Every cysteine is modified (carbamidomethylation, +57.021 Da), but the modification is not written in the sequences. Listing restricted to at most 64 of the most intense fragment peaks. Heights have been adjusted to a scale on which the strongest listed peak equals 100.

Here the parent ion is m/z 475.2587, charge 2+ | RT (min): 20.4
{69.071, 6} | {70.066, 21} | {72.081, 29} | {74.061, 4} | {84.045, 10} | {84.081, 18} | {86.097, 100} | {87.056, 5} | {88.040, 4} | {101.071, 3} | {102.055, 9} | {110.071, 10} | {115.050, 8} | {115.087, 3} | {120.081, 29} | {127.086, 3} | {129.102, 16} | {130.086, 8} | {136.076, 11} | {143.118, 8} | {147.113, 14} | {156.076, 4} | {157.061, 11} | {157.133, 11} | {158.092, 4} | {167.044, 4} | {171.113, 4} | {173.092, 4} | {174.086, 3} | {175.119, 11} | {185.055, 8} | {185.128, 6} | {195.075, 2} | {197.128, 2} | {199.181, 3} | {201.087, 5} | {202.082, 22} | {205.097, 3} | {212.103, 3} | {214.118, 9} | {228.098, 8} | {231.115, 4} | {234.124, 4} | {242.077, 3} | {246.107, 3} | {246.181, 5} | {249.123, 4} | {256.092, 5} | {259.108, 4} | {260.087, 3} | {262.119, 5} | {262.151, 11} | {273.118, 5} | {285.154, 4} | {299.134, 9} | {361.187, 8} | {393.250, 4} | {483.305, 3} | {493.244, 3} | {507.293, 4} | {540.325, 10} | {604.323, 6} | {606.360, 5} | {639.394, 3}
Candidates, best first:
  SNAAVNFVK - near certain
PTMs: none | Calculated mass: 948.5029 Da | Explained intensity: 34% | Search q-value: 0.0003 | Precursor neutral mass: 948.503 Da
Fragment matches: 147.113: y1+, 246.181: y2+, 393.250: y3+, 507.293: y4+, 606.360: y5+, 202.082: b2+, 273.118: b3+, 129.102: y1-H2O+, 130.086: y1-NH3+, 185.055: b2-NH3+, 256.092: b3-NH3+, 174.086: a2+, 285.154: internal-AVN, 361.187: internal-VNF, 72.081: imm V, 84.081: imm K-NH3, 87.056: imm N, 120.081: imm F

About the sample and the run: For digestion, trypsin was used. Fragmentation mode: HCD.